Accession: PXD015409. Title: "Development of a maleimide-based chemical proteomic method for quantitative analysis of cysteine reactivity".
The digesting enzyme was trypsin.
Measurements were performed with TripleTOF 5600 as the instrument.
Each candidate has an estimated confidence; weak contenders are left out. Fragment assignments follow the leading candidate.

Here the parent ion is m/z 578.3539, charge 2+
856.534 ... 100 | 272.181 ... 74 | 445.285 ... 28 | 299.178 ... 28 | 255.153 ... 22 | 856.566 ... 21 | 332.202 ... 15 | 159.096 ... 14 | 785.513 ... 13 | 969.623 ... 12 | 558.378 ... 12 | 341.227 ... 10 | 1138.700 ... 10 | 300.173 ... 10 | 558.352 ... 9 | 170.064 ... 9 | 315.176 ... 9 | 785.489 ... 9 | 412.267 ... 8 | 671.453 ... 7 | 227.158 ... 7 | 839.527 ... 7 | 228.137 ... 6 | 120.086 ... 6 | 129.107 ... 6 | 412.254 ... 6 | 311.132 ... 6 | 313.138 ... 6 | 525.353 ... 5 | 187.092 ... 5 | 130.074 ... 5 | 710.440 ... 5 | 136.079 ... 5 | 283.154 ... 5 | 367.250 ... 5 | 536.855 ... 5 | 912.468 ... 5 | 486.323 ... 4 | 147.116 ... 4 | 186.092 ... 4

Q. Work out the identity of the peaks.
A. 147.12 (y1 +K); 332.20 (y3 +NA); 445.29 (y4 +L); 558.35 (y5 +I); 671.45 (y6 +L); 785.49 (y7 +N); 856.53 (y8 +A); 969.62 (y9 +I); 300.17 (b2 +WI); 315.18 (y3-NH3); 272.18 (a2); 159.10 (W immonium)

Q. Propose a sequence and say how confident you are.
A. WIANLILNAK
Estimated probability: 0.99
Close rivals: none close

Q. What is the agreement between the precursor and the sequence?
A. The theoretical m/z is 578.3479, which gives an error of +10.4 ppm.